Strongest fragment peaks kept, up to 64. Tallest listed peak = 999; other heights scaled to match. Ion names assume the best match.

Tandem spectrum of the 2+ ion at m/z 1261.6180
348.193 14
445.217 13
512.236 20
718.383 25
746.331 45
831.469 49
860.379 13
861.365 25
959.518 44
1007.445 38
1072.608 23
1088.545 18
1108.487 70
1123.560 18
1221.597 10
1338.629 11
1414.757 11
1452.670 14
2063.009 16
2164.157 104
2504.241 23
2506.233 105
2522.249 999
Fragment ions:
m/z 512.236: y(4)
m/z 746.331: y(6)
m/z 860.379: y(7)
m/z 1007.445: y(8)
m/z 1108.487: y(9)
m/z 1221.597: y(10)
m/z 1123.560: y(19) 2+
m/z 348.193: b(3)
m/z 718.383: b(6)
m/z 831.469: b(7)
m/z 959.518: b(8)
m/z 1072.608: b(9)
m/z 1414.757: b(12)
m/z 2522.249: parent
Possible sequences:
1. IYAIQELQLDNITFNSFDYSK (0.99)
Molecular formula: C116H172N26O37
Share of listed intensity explained: 81%
Source protein: Putative auto-transporter adhesin, head GIN domain (SAMN05444388_103180, A0A1M5KRB3)
Protein positions: 131-151
Organism: Flavobacterium johnsoniae
Order taken from the database: I1-Y2, I4-E6, D10-N11, S16-F17, D18-K21

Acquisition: The sample analysed here came from Flavobacterium johnsoniae. Proteins were subjected to digestion with trypsin. The instrument was timsTOF Pro.